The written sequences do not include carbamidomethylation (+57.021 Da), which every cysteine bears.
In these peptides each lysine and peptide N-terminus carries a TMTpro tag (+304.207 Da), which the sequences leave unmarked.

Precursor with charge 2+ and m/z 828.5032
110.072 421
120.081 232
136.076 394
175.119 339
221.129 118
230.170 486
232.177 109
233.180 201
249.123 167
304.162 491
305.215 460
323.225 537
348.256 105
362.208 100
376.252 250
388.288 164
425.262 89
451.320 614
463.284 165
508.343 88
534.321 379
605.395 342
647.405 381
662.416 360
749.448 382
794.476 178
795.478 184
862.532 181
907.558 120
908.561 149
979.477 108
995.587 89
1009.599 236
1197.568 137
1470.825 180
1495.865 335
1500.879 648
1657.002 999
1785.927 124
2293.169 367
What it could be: {"ASAIFLSGPGK": 0.99}
Modified residues: only the fixed ones
Monoisotopic mass: 1654.9903 Da
Precursor mass error: +0.9 ppm
Matched intensity: 39%
Cleavages seen: 10 of 10
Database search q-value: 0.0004
Protein match: Proton-coupled zinc antiporter SLC30A9, mitochondrial (SLC30A9, A0A9F2R0Y0)
Organism: Python bivittatus
Residues the ladder does not order: none
Assignments: 451.320 y1 +K, 508.343 y2 +G, 605.395 y3 +P, 662.416 y4 +G, 749.448 y5 +S, 862.532 y6 +L, 1009.599 y7 +F, 376.252 b1 +A, 463.284 b2 +S, 534.321 b3 +A, 647.405 b4 +I, 794.476 b5 +F, 907.558 b6 +L, 348.256 a1, 120.081 Imm-F, 305.215 intact tag

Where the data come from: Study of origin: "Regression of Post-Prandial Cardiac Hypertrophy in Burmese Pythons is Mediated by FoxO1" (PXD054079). Species of origin: Python bivittatus. The sample: material: heart ventricle tissue; mixed: pooled feeding timepoints (TMT multiplex). enzyme=trypsin. The instrument used was Q Exactive HF-X. Processing: isotope clusters collapsed and converted to charge 1; other peaks left as measured.